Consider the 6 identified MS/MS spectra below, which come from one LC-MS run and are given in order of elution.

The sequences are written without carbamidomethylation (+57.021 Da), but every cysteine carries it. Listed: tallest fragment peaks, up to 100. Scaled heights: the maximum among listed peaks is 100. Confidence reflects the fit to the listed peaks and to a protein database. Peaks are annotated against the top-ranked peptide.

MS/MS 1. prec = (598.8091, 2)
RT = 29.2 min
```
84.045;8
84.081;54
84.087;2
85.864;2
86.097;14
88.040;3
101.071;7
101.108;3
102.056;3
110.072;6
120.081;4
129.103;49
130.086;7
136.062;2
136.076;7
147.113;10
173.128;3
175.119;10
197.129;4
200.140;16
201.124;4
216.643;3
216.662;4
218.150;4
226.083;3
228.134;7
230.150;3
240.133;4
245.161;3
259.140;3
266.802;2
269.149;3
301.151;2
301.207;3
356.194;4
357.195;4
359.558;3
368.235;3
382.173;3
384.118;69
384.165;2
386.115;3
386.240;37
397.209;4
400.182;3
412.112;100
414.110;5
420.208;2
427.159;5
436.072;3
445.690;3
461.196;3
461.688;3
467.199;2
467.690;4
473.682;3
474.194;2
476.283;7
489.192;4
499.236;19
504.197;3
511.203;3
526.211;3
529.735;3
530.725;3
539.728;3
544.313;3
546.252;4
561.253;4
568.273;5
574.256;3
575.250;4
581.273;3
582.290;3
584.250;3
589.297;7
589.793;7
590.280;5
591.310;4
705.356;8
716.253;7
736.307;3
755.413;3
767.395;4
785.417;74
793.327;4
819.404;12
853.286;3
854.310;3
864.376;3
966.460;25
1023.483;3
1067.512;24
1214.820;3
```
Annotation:
175.12: y1
476.28: y4
591.31: y5
705.36: y6
819.40: y7
966.46: y8
1067.51: y9
230.15: b2
101.11: a1
589.30: precursor-H2O++
589.79: precursor-NH3++
84.08: imm K-NH3
86.10: imm L/I
88.04: imm D
120.08: imm F
Interpretation: KTFNNDSTIR with an M+1 precursor
Match confidence: fairly confident, 95%
Competing matches: -
Monoisotopic mass: 1194.5993 Da; Protein's organism: Segatella baroniae

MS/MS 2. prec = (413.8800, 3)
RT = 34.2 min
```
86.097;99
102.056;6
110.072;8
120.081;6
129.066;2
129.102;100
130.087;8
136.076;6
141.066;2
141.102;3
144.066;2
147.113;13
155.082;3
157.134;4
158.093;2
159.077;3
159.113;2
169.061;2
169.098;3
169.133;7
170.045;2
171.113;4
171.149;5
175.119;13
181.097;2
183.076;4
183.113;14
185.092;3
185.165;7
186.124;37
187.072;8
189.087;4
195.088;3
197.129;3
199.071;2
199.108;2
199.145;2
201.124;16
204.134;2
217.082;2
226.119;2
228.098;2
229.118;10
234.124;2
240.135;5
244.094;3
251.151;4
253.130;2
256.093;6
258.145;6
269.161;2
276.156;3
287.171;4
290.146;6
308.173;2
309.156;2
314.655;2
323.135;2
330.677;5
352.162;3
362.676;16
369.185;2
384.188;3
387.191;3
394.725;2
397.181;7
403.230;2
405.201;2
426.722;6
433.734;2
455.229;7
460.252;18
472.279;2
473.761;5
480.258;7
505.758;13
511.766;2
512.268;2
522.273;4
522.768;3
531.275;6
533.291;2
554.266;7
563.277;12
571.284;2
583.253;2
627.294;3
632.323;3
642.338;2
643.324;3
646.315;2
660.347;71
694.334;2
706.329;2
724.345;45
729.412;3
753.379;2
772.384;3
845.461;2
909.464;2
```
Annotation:
175.12: y1
480.26: y4
627.29: y5
724.35: y6
362.68: y6++
426.72: y7++
909.46: y8
505.76: y9++
563.28: y10++
229.12: b2
387.19: b4
258.15: b5++
158.09: y1-NH3
660.35: y6-CH4SO
706.33: y6-H2O
330.68: y6-CH4SO++
394.73: y7-CH4SO++
845.46: y8-CH4SO
473.76: y9-CH4SO++
531.28: y10-CH4SO++
554.27: y10-H2O++
201.12: a2
269.16: int TGK-H2O
287.17: int TGK
86.10: imm L/I
120.08: imm F
Interpretation: LDTGKPM[+15.9949]GTFR with an M+1 precursor
Match confidence: confident, 99%
Competing matches: -
Monoisotopic mass: 1237.6125 Da; Protein's organism: Segatella baroniae

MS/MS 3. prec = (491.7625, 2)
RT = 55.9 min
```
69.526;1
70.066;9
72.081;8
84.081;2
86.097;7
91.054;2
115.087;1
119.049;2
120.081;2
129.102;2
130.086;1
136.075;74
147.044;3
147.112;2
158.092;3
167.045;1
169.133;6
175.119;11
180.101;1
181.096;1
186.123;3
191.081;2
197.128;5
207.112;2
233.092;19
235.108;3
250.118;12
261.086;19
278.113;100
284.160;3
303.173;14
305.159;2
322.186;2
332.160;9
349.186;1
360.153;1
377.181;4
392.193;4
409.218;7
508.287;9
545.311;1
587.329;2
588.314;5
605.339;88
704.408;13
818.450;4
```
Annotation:
175.12: y1
322.19: y2
409.22: y3
508.29: y4
605.34: y5
303.17: y5++
704.41: y6
818.45: y7
278.11: b2
377.18: b3
158.09: y1-NH3
305.16: y2-NH3
392.19: y3-NH3
587.33: y5-H2O
588.31: y5-NH3
261.09: b2-NH3
360.15: b3-NH3
250.12: a2
349.19: a3
169.13: int VP-CO
197.13: int VP
207.11: int SF-CO
235.11: int SF
284.16: int PVS
70.07: imm P
72.08: imm V
120.08: imm F
136.08: imm Y
Interpretation: YNVPVSFR with an M+1 precursor
Match confidence: confident, 99%
Competing matches: -
Monoisotopic mass: 980.5080 Da; Protein's organism: Segatella baroniae

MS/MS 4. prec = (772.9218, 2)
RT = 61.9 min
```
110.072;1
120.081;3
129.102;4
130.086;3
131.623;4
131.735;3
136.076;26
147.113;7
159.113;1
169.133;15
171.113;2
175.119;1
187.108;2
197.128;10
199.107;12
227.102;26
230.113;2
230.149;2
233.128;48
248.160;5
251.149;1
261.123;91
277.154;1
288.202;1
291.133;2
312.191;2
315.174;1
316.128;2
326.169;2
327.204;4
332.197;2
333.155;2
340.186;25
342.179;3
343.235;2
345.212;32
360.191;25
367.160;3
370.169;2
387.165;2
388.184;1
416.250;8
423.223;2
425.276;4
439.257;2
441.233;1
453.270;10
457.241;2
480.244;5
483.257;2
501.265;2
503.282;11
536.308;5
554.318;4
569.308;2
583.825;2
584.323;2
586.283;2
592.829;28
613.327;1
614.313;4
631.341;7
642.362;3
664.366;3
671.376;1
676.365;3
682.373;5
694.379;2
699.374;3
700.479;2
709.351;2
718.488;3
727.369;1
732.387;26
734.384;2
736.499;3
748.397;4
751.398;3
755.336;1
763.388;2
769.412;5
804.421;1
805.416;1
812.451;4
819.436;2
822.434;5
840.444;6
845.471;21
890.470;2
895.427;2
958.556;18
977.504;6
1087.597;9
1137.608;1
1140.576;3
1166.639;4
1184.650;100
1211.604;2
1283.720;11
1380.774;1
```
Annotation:
147.11: y1
248.16: y2
345.21: y3
416.25: y4
503.28: y5
631.34: y6
732.39: y7
845.47: y8
958.56: y9
1087.60: y10
1184.65: y11
592.83: y11++
1283.72: y12
642.36: y12++
1380.77: y13
261.12: b2
360.19: b3
457.24: b4
586.28: b5
699.37: b6
812.45: b7
129.10: y1-H2O
130.09: y1-NH3
230.15: y2-H2O
327.20: y3-H2O
613.33: y6-H2O
614.31: y6-NH3
1166.64: y11-H2O
583.83: y11-H2O++
682.37: y13-NH3++
342.18: b3-H2O
233.13: a2
332.20: a3
671.38: a6
169.13: int PV-CO
171.11: int PT-CO
197.13: int PV
199.11: int PT
227.10: int PE
230.11: int TQ
326.17: int VPE
340.19: int PEI
388.18: int TQSA
423.22: int PVPE
439.26: int VPEI
453.27: int PEII
536.31: int PVPEI
554.32: int PEIIT
136.08: imm Y
584.32: y11-H2O++ 13C
Interpretation: YPVPEIITQSAPTK with an M+1 precursor
Match confidence: confident, 99%
Competing matches: -
Monoisotopic mass: 1542.8294 Da; Protein's organism: Segatella baroniae

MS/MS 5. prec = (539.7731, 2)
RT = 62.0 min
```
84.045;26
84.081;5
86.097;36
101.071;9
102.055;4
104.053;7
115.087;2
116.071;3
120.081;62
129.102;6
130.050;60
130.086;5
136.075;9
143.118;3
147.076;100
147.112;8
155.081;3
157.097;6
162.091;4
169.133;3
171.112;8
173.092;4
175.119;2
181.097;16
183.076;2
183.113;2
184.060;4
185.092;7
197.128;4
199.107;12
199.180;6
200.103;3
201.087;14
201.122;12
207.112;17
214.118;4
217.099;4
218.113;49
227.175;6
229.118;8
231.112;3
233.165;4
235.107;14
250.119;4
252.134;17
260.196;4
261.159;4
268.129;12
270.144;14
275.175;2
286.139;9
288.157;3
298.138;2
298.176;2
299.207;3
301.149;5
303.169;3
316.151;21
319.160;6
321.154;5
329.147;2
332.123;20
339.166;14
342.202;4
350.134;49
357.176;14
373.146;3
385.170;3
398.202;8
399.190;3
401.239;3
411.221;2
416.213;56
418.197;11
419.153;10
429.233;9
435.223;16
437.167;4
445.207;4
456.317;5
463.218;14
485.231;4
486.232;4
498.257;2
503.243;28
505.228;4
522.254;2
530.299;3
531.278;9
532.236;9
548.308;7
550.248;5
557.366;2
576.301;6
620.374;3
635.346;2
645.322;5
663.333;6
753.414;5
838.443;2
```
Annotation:
147.08: y1
218.11: y2
319.16: y3
416.21: y4
503.24: y5
235.11: b2
350.13: b3
463.22: b4
576.30: b5
663.33: b6
130.05: y1-NH3
200.10: y2-H2O
201.09: y2-NH3
301.15: y3-H2O
398.20: y4-H2O
399.19: y4-NH3
485.23: y5-H2O
217.10: b2-H2O
332.12: b3-H2O
445.21: b4-H2O
645.32: b6-H2O
207.11: a2
435.22: a4
548.31: a5
155.08: int TA-H2O
157.10: int SP-CO
171.11: int PT-CO
173.09: int TA
181.10: int PT-H2O
183.11: int LS-H2O
185.09: int SP
199.11: int PT
199.18: int LL-CO
201.12: int LS
227.18: int LL
229.12: int DL
252.13: int PTA-H2O
268.13: int SPT-H2O
270.14: int PTA
286.14: int SPT
298.14: int SDL-H2O
298.18: int LSP
316.15: int SDL
342.20: int DLL
357.18: int SPTA
429.23: int SDLL
84.05: imm Q-NH3
86.10: imm L/I
101.07: imm Q
120.08: imm F
Interpretation: FSDLLSPTAQ
Match confidence: confident, 99%
Competing matches: -
Monoisotopic mass: 1077.5342 Da; Protein's organism: Segatella baroniae

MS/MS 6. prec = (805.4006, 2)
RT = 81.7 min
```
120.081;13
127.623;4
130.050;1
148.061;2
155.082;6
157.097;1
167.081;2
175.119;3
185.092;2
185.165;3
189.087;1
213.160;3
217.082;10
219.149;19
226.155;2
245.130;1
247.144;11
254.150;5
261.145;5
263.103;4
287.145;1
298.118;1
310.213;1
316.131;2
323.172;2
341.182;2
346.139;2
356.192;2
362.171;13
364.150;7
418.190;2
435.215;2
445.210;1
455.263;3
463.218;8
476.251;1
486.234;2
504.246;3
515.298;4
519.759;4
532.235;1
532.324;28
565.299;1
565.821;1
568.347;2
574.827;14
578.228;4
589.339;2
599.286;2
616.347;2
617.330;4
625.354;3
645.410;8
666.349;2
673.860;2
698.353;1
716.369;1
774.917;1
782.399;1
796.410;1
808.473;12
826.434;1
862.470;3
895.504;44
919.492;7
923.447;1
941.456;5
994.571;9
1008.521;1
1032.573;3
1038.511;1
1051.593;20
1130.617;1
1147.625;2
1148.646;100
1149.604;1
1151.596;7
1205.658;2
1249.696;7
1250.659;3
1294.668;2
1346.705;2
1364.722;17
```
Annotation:
565.30: y5
666.35: y6
862.47: y8
919.49: y9
1032.57: y10
1294.67: y12
185.09: b2
316.13: b3
578.23: b5
167.08: b2-H2O
298.12: b3-H2O
157.10: a2
120.08: imm F
Interpretation: PSMFDIGPVTSMLSK
Match confidence: fairly confident, 90%
Competing matches: -
Monoisotopic mass: 1608.7892 Da; Protein's organism: Segatella baroniae

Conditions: organism=Segatella baroniae B14. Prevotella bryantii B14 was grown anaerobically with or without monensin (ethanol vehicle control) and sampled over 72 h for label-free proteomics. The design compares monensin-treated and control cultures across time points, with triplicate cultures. The sample: strain: B14; material: cells; medium: M2-B. Digestion enzyme: trypsin. Mass spectrometer: Q Exactive HF. Fragmentation method: HCD.